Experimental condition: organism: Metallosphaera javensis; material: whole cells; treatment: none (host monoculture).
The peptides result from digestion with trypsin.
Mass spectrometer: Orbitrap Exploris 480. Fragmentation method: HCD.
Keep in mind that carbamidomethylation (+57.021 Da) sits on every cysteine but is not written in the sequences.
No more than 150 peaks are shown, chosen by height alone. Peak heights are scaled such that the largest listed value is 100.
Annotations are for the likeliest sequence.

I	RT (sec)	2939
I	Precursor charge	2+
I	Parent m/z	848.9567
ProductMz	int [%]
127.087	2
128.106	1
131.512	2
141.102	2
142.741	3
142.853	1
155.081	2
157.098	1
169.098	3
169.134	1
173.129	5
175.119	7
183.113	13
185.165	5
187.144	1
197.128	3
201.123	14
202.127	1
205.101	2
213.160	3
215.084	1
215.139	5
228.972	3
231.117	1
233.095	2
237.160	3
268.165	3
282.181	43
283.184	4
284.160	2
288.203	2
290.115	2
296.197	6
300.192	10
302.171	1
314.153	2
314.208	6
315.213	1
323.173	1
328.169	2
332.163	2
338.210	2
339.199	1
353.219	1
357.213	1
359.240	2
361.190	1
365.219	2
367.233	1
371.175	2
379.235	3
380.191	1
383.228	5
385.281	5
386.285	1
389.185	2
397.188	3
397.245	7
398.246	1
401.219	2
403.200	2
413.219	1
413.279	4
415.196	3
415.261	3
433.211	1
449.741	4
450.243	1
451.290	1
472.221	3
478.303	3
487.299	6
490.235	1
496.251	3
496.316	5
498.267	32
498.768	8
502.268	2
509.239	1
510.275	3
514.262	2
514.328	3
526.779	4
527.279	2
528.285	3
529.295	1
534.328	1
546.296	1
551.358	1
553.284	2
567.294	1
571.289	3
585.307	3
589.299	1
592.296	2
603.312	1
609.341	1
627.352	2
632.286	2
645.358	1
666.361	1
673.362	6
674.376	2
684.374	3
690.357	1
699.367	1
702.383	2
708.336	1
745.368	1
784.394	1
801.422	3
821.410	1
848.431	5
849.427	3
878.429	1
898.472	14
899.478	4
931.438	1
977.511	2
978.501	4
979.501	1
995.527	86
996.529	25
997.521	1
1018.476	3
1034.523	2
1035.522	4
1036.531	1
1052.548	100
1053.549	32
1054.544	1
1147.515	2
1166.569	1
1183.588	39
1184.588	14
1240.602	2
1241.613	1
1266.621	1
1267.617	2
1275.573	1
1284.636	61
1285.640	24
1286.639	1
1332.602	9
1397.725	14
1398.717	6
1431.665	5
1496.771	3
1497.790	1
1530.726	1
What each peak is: 127.087 int(GP-CO), 155.081 int(GP), 173.129 a2, 175.119 y1, 183.113 b2-H2O, 185.165 int(VI-CO), 187.144 int(IT-CO), 197.128 int(IT-H2O), 201.123 b2, 202.127 b2 iso1, 205.101 int(TM-CO), 213.160 int(VI), 215.084 int(TM-H2O), 215.139 int(IT), 233.095 int(TM), 282.181 b3-H2O, 283.184 b3-H2O iso1, 288.203 y2, 290.115 int(TMG), 296.197 int(TVI-H2O), 300.192 b3, 314.208 int(TVI), 315.213 int(TVI) iso1, 323.173 int(PPQ), 359.240 y3, 380.191 int(GPPQ), 385.281 a4, 386.285 a4 iso1, 403.200 int(ITMG), 413.279 b4, 449.741 y8++, 450.243 y8++ iso1, 487.299 y4, 496.316 b5-H2O, 498.267 y9++, 498.768 y9++ iso1, 509.239 int(PPQGE), 514.328 b5, 526.779 y10++, 527.279 y10++ iso1, 592.296 y11++, 627.352 b6-H2O, 645.358 b6, 673.362 y6, 684.374 b7-H2O, 690.357 y13-H2O++, 699.367 y13++, 702.383 b7, 784.394 y7-NH3, 801.422 y7, 898.472 y8, 899.478 y8 iso1, 977.511 y9-H2O, 978.501 y9-NH3, 979.501 y9-NH3 iso1, 995.527 y9, 996.529 y9 iso1, 1035.522 y10-NH3, 1036.531 y10-NH3 iso1, 1052.548 y10, 1053.549 y10 iso1, 1054.544 y10 iso2, 1166.569 y11-NH3, 1183.588 y11, 1184.588 y11 iso1, 1266.621 y12-H2O, 1267.617 y12-NH3, 1284.636 y12, 1285.640 y12 iso1, 1286.639 y12 iso2, 1397.725 y13, 1398.717 y13 iso1
Proposed sequence: VTVITMGPPQGEQALR
Confidence: secure
Modified residues: none | Calculated mass: 1695.8978 Da | Precursor error: +0.6 ppm | Bonds covered: 13 of 15 | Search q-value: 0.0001 | Observed mass: 1695.899 Da | Order not fixed by the main ion series: V1-T2, G11-E12